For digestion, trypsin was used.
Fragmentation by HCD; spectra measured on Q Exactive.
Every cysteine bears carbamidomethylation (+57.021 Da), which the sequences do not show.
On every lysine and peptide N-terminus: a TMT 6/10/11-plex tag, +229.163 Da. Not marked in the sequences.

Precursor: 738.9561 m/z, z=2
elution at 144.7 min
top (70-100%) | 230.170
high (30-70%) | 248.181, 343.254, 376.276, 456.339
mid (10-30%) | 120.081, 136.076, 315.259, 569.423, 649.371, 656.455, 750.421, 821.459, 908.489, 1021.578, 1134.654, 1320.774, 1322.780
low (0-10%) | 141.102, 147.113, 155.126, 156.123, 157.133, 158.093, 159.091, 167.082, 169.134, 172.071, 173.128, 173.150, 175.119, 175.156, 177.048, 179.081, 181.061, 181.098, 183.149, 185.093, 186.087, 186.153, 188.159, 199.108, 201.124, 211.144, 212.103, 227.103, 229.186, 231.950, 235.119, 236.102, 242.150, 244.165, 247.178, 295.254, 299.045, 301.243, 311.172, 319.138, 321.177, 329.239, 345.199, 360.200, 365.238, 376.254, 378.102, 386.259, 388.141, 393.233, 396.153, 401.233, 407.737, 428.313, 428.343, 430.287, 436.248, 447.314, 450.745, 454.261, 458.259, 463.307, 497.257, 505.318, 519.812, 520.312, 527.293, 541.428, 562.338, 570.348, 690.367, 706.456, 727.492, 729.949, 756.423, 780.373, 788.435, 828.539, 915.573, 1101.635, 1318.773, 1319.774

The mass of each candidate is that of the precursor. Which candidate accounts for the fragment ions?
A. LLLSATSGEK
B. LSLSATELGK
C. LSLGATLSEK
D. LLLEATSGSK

Choose A, LLLSATSGEK. Count of matched b and y ions: 17 for A, 5 for B, 6 for C and 9 for D.

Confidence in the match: confident
Assignments: 376.28 y1; 505.32 y2; 562.34 y3; 649.37 y4; 750.42 y5; 821.46 y6; 908.49 y7; 1021.58 y8; 1134.65 y9; 343.25 b1; 456.34 b2; 569.42 b3; 656.46 b4; 727.49 b5; 828.54 b6; 915.57 b7; 1101.64 b9; 315.26 a1; 428.34 a2; 541.43 a3; 729.95 parent-H2O(2+); 173.13 internal LS-CO; 201.12 internal LS; 230.17 cleaved tag